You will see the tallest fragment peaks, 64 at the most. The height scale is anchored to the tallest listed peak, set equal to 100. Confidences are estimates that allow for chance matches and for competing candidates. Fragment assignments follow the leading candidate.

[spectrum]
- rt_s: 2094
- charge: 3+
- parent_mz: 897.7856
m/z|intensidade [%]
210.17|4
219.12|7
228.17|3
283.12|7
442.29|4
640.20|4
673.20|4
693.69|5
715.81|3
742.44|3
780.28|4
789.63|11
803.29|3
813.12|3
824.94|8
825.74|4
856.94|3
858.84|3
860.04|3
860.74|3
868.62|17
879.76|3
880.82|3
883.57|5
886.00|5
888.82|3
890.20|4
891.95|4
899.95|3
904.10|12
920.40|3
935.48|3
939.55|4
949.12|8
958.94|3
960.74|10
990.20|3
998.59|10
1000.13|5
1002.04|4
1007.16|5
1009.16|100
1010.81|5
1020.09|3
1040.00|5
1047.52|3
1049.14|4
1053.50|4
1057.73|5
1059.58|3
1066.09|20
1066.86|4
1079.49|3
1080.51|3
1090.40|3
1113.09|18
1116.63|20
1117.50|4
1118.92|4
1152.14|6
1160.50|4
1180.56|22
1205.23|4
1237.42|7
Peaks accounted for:
m/z 1053.50: y9
m/z 789.63: y14++
m/z 824.94: y15++ +A
m/z 868.62: y16++ +S
m/z 904.10: y17++ +A
m/z 960.74: y18++ +L
m/z 1009.16: y19++ +P
m/z 1066.09: y20++ +N
m/z 1152.14: y22++ +AT
m/z 219.12: b2 +SM
m/z 1059.58: b21++
m/z 442.29: b5-H2O
m/z 1180.56: y23++ or b23++
Potential peptides: {"SMLGATNPLASAPGTIRGDFC(+57.02)IQTGR": "99%"}
Modified residues: carbamidomethylation on C21
Elemental formula: C113H187N35O37S2
Calculated monoisotopic mass: 2690.3269 Da
Precursor mass error: +3.0 ppm
Share of listed intensity explained: 48%
From protein: Nucleoside diphosphate kinase (ndk-1, Q93576)
Position in protein: 89-114
Species: Caenorhabditis elegans
Measured neutral mass: 2690.335 Da

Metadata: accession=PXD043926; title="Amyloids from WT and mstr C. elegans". Source organism: Caenorhabditis elegans. Experimental condition: strain: N2; genotype: wild type; material: whole worms; time: young adult; extract: amyloid enrichment (water-recovered, NaCl-precipitated insoluble fraction). The digestion used trypsin. Instrument: Orbitrap Fusion Lumos; fragmentation: HCD. The fragment scans are low resolution (about ±0.5 m/z).